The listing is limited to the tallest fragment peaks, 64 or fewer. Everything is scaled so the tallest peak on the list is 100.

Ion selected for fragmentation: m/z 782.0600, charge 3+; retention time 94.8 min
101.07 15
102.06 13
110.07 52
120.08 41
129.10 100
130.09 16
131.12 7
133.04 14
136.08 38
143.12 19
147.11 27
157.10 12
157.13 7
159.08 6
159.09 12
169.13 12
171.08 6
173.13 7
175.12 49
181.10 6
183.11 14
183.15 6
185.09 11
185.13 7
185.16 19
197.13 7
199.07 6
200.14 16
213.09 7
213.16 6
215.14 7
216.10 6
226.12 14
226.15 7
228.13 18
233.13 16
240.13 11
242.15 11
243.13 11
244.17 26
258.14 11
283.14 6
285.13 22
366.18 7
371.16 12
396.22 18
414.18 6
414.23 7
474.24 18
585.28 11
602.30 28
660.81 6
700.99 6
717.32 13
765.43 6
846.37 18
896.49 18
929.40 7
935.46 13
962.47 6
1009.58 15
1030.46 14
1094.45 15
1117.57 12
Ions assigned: y1 175.12 | y4 474.24 | y5 602.30 | y6 717.32 | y7 846.37 | y9 1094.45 | b2 285.13 | b3 414.18 | b8 896.49 | b9 1009.58 | y5-NH3 585.28 | y9-CH4SO 1030.46 | immonium Q 101.07 | immonium E 102.06 | immonium H 110.07 | immonium F 120.08
Proposed peptides: {"FHEKVIAALLQTM[+15.9949]EDQGNQR": "very high, 99%"}
Modifications: oxidation on M13
Elemental formula: C100H162N30O33S
Error: -2.5 ppm
Explained intensity: 36%
Backbone bonds with an ion: 10 of 19
Neutral mass: 2343.158 Da
Stretches of unproven order: F1-H2, K4-A8, L10-Q11, T12-M13, G17-Q19

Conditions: Source organism: Homo sapiens. Recorded for this sample: material: primary fibroblasts; treatment: interleukin 1-beta; extract: cytoplasmic fraction; method: Q Exactive, data-dependent, label-free. Proteins were subjected to digestion with trypsin. Fragmentation | HCD.